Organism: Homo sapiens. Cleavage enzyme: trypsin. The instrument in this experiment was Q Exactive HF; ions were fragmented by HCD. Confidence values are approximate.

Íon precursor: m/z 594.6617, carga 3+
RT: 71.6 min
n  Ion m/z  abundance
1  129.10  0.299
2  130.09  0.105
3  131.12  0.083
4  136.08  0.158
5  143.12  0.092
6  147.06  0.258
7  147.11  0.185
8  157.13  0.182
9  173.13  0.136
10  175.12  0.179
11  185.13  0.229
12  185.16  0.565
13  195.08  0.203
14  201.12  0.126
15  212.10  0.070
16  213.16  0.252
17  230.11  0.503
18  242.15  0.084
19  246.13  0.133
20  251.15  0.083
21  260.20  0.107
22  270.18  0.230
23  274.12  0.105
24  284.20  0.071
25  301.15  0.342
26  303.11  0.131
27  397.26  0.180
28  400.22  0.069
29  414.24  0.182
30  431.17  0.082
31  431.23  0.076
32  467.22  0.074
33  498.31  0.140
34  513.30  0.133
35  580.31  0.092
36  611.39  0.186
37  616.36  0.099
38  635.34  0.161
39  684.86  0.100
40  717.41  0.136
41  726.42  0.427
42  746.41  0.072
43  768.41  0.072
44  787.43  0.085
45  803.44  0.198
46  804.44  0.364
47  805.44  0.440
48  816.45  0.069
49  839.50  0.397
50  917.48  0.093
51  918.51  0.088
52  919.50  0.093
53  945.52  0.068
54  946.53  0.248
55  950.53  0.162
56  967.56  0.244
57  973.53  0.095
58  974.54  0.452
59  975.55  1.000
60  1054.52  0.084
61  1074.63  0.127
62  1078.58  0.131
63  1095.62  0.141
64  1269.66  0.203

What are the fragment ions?
y1 +K at 147.11 | y2 +L at 260.20 | y3 +H at 397.26 | y4 +T at 498.31 | y5 +L at 611.39 | y6 +D at 726.42 | y7 +L at 839.50 | y8 +Q at 967.56 | y9 +Q at 1095.62 | y10 +C(pam) at 1269.66 | y10 2+ at 635.34 | y11 2+ +V at 684.86 | b2 +TQ at 230.11 | b3 +A at 301.15 | b4 +I at 414.24 | b5 +V at 513.30 | y1-H2O at 129.10 | y1-NH3 at 130.09 | y8-NH3 at 950.53 | y9-NH3 at 1078.58 | b2-H2O at 212.10 | int(AIV) at 284.20 | int(C(pam)QQ) at 431.17 | int(DLTH) at 467.22

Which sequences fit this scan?
TQAIVC(pam)QQLDLTHLK
P(correct): 99%
Not ruled out: none found

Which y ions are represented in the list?
y1, y2, y3, y4, y5, y6, y7, y8, y9, y10 and y11.